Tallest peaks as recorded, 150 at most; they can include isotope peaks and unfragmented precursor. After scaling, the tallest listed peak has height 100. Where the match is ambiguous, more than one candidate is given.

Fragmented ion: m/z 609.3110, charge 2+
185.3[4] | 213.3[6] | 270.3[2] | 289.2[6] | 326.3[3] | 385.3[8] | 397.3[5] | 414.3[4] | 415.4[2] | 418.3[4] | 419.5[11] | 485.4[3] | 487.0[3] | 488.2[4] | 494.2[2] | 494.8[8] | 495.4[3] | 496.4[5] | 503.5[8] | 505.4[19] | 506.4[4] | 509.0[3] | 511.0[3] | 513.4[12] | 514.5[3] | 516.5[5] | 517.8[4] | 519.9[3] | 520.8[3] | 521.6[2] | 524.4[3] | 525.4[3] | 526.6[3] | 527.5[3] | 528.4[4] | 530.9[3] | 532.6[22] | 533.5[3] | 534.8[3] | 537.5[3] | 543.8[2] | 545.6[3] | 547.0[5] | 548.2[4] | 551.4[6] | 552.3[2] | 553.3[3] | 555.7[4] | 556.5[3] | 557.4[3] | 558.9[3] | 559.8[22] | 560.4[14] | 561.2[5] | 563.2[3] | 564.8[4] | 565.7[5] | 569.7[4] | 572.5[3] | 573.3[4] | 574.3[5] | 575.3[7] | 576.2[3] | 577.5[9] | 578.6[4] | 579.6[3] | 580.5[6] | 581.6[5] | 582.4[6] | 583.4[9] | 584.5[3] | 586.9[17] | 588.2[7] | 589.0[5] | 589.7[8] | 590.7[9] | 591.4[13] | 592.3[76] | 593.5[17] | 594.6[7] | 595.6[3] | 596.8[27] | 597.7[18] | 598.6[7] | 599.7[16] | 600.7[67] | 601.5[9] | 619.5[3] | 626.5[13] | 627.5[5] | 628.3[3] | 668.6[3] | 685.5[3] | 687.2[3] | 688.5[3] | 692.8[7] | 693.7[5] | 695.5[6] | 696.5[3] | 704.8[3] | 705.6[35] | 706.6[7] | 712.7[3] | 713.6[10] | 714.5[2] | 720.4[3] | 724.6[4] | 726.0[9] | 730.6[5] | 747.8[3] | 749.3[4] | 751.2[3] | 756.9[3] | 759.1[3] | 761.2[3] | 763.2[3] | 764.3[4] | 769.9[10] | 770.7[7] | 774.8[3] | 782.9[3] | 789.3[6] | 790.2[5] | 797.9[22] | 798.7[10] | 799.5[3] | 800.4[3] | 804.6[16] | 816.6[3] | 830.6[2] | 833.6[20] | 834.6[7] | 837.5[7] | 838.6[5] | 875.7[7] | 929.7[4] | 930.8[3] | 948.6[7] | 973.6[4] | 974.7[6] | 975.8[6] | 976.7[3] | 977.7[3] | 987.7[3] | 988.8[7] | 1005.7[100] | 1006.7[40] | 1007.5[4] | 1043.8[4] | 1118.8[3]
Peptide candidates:
  VLGDQLSSENR, probability 0.99
PTMs: none
Molecular formula: C49H84N16O20
Calculated monoisotopic mass: 1216.6048 Da
Matched intensity: 44%
Bonds covered: 9 of 10
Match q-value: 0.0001
From protein: Sucrose-phosphate synthase (Sps2, D8RMM3)
Species: Selaginella moellendorffii
Neutral mass: 1216.607 Da
Fragment ions: y2 +NR (289.2), y3 +E (418.3), y4 +S (505.4), y5 +S (592.3), y6 +L (705.6), y7 +Q (833.6), y8 +D (948.6), y9 +G (1005.7), y9 2+ (503.5), y10 +L (1118.8), y10 2+ (559.8), b2 +VL (213.3), b3 +G (270.3), b4 +D (385.3), b5 +Q (513.4), b6 +L (626.5), b7 +S (713.6), b9 +SE (929.7), b5-NH3 (496.4), b7-H2O (695.5), precursor-H2O 2+ (600.7), y4 13C (506.4), b5 13C (514.5), y5 13C (593.5), b6 13C (627.5), y6 13C (706.6), b7 13C (714.5), y7 13C (834.6), y9 13C (1006.7)

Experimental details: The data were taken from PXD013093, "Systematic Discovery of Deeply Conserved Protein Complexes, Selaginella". This one is from Selaginella moellendorffii. The sample: run type: fraction series; material: green tissue; extract: native protein extract, size exclusion chromatography; fraction: SEC fraction 20. Digestion protease: trypsin. What were the spectra measured on? Orbitrap Fusion Lumos. Fragment m/z values are accurate only to about 0.5.